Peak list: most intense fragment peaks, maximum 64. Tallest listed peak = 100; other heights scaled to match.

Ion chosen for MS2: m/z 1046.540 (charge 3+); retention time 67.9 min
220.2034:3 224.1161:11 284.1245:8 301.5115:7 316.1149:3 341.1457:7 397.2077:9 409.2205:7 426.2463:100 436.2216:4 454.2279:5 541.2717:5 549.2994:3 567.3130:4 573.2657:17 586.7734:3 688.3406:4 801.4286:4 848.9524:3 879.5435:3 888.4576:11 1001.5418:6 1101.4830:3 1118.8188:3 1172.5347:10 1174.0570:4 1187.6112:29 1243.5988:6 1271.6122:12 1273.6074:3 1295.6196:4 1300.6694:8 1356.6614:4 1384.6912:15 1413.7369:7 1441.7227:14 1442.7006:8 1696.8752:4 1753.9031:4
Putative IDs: {"TSPDGRENMLAVLGPGELIGELSLFDPGPR": 0.90}
Formula: C137H221N37O45S
Explained intensity: 77%
Protein match: Crp/Fnr family transcriptional regulator (OGH68_20050, A0ABY6I947)
Protein positions: 60-89
Observed mass: 3136.598 Da
Annotated peaks: PGE internal (284.12); GPGE internal (341.15); PGEL internal (397.21); y4-NH3 (409.22); y4 (426.25); y8-NH3²⁺ (436.22); y5 (541.27); PGELIG internal (567.31); b11²⁺ (586.77); y6 (688.34); y7 (801.43); y16²⁺ (848.95); y8 (888.46); y9 (1001.54); b10 (1101.48); b11 (1172.53); y11 (1187.61); b12 (1271.61); y12 (1300.67); b26²⁺ (1356.66); b13 (1384.69); b14 (1441.72); y16 (1696.88); y17 (1753.90)

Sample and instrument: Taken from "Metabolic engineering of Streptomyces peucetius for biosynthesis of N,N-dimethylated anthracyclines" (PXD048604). The analysed material came from Streptomyces peucetius subsp. caesius. The digestion used trypsin. Precursors were fragmented using HCD; instrument: Q Exactive HF.